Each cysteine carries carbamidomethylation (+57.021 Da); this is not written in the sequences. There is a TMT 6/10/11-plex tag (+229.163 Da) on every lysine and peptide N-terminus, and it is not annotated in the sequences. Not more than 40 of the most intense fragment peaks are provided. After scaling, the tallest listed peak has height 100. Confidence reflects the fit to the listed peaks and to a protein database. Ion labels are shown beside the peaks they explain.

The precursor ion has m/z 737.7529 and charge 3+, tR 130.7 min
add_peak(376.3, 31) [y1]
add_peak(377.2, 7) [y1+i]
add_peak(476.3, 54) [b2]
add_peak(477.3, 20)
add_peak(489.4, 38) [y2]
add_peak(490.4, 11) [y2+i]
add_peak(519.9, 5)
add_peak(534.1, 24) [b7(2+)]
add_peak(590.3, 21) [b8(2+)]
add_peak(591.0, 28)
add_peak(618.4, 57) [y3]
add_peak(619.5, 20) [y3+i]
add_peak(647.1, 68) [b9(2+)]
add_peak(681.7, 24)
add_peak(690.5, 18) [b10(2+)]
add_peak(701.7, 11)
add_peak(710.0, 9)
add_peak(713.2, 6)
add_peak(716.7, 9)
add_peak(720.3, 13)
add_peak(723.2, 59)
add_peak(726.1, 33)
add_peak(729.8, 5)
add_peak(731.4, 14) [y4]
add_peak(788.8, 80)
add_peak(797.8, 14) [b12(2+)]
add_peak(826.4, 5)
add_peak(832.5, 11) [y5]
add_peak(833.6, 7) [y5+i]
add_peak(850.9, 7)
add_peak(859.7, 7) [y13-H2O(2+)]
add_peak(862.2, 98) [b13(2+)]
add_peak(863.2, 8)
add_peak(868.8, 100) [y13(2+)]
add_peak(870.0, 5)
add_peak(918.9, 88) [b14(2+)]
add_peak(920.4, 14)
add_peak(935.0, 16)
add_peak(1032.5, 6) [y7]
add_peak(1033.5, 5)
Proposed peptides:
- MDPHENILLSTLEIK (high)
PTMs: only the fixed ones; Molecular formula: C93[13C]8H169N21[15N]2O29S; Mass error: -0.8 ppm; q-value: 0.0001; Measured neutral mass: 2210.237 Da

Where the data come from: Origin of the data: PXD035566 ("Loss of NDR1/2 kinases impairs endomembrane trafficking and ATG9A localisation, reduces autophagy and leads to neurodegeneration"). Species: Mus musculus. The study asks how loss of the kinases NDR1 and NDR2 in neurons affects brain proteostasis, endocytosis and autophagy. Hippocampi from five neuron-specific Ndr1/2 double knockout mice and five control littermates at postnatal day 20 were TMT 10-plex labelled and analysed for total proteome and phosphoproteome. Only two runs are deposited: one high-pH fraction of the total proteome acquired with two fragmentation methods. Conditions of this sample: strain: C57BL/6J background; material: hippocampus; time: postnatal day 20; extract: total proteome (phospho-enrichment flow-through), high-pH reversed-phase fraction; tmt mix: 5 control and 5 Ndr1/2 double knockout hippocampi; fraction: high-pH fraction 4. Proteolytic enzyme: trypsin. Instrument: Orbitrap Eclipse; fragmentation: CID. The fragment scans are low resolution (about ±0.5 m/z).